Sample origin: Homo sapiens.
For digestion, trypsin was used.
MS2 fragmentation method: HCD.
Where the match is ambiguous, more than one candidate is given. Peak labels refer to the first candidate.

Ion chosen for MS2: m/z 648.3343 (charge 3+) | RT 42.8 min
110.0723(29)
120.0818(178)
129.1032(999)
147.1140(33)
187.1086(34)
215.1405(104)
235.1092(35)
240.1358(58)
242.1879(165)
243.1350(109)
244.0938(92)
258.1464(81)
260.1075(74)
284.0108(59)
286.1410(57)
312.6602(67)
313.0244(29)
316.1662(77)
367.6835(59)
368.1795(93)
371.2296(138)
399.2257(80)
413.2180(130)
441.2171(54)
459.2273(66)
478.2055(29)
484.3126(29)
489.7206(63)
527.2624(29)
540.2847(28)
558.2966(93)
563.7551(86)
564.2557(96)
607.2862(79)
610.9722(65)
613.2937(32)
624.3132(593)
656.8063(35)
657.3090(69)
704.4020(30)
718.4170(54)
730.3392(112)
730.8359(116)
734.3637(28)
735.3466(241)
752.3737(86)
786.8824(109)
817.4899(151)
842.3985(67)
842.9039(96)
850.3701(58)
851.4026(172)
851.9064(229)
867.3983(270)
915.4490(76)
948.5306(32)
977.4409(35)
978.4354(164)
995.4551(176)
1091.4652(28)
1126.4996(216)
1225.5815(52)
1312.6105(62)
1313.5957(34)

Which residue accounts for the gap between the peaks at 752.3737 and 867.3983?
The match is aspartate (D): gap 115.0246, residue mass 115.0269.

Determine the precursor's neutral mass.
The expression (m/z − 1.00728) × 3 evaluates to 1941.981 Da.

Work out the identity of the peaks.
110.0723: Imm-H, 120.0818: Imm-F, 129.1032: y1-H2O, 147.1140: y1, 187.1086: int. SV, 215.1405: int. EL-CO, 235.1092: int. FS, 242.1879: b2, 243.1350: int. EL, 244.0938: int. QD, 258.1464: y2-H2O, 260.1075: int. MQ, 312.6602: y5++, 367.6835: y6-H2O++, 368.1795: y6-NH3++, 371.2296: b3, 413.2180: y3, 478.2055: int. PNHE, 484.3126: b4, 489.7206: y8-NH3++, 527.2624: y4, 563.7551: y9++, 564.2557: y9++ isotope, 607.2862: y5-NH3, 613.2937: y10++, 624.3132: y5, 656.8063: y11++, 718.4170: b6, 730.3392: y12++, 730.8359: y12++ isotope, 734.3637: y6-H2O, 735.3466: y6-NH3, 752.3737: y6, 786.8824: y13++, 817.4899: b7, 842.3985: y14-H2O++, 842.9039: y14-H2O++ isotope, 850.3701: y7-NH3, 851.4026: y14++, 851.9064: y14++ isotope, 867.3983: y7, 915.4490: y15++, 948.5306: b8, 977.4409: y8-H2O, 978.4354: y8-NH3, 995.4551: y8, 1126.4996: y9, 1225.5815: y10, 1312.6105: y11

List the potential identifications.
IKELFSVMQDQPNHEK
Chance of being right: 99%